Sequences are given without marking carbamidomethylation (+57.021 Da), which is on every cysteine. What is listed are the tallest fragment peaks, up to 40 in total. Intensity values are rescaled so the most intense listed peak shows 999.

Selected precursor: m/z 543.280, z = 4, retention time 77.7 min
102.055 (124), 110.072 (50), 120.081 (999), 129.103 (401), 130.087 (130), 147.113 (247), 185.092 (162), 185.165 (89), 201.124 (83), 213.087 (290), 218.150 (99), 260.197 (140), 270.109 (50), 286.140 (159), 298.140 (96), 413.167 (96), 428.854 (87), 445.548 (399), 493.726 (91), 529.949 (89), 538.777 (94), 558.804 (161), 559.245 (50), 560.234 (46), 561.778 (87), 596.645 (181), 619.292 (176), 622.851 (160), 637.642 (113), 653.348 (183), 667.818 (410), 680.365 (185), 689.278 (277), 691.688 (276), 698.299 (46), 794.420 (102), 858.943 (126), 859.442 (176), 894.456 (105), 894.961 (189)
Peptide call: PDGLAEDIDKGEVSARQELK
Confidence: confident, 99%
PTMs: none
Bond coverage: 12 of 19
Species: Homo sapiens
Neutral mass: 2169.091 Da
Annotation: 102.055 immonium E, 129.103 y1-H2O, 130.087 y1-NH3, 147.113 y1, 185.092 a2, 213.087 b2, 260.197 y2, 270.109 b3, 286.140 internal DGL, 529.949 y14 3+, 538.777 parent-H2O 4+, 558.804 y10 2+, 596.645 y16 3+, 622.851 y11 2+, 637.642 b18 3+, 653.348 y18 3+, 680.365 y12 2+, 691.688 y19 3+, 698.299 b7, 794.420 y14 2+, 858.943 y15 2+, 859.442 y15 2+ M+1, 894.456 y16 2+, 894.961 y16 2+ M+1

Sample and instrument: Organism of origin: Homo sapiens. Experimental condition: strain: K562; material: cytoplasmic fraction; extract: total protein; method: nanoLC-MS/MS Q Exactive Plus, data-dependent. Fragmentation was done with HCD.